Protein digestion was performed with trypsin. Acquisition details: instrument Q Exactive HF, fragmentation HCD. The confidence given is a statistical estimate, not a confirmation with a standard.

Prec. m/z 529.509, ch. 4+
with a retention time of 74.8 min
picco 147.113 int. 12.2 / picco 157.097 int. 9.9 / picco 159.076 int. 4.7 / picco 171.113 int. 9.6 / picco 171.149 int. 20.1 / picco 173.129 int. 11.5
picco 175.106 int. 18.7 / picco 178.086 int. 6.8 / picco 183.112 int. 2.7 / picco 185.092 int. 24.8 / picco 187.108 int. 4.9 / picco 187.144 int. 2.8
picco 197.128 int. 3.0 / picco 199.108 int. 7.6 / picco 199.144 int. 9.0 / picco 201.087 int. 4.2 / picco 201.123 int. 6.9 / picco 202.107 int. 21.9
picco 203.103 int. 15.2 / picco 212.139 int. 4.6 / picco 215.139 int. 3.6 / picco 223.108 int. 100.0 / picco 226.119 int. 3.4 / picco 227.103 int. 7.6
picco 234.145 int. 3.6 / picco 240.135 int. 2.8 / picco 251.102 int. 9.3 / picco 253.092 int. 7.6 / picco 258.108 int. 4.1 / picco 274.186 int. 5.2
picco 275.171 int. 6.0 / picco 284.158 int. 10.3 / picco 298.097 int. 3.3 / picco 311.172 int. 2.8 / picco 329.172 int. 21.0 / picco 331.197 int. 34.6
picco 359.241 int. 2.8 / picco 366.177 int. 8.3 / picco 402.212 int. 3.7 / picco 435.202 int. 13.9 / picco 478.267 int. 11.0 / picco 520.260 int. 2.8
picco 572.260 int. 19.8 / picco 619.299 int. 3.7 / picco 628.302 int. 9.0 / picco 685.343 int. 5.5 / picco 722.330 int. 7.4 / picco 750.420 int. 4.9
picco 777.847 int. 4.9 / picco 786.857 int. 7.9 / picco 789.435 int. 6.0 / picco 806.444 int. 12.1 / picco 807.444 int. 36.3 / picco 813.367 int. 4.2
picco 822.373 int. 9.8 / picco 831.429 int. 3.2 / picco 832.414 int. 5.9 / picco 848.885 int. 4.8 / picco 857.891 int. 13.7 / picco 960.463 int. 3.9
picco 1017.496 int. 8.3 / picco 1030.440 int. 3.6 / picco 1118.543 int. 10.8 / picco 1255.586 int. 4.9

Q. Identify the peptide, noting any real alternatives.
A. TTVVAAEGMHTGQFIHC(cam)GAK (99%)

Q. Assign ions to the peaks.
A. 147.113 is y1 | 175.106 is a2 | 185.092 is b2-18 | 201.123 is y2-17 | 203.103 is b2 | 258.108 is internal-AEG | 275.171 is y3 | 284.158 is b3-18 | 435.202 is y4 | 572.260 is y5 | 619.299 is y11-18(2+) | 628.302 is y11(2+) | 685.343 is y6 | 722.330 is y13(2+) | 777.847 is y14-18(2+) | 786.857 is y14(2+) | 813.367 is y15-18(2+) | 822.373 is y15(2+) | 832.414 is y7 | 848.885 is y16-18(2+) | 857.891 is y16(2+) | 960.463 is y8 | 1017.496 is y9 | 1118.543 is y10 | 1255.586 is y11

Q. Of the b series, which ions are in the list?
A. b2.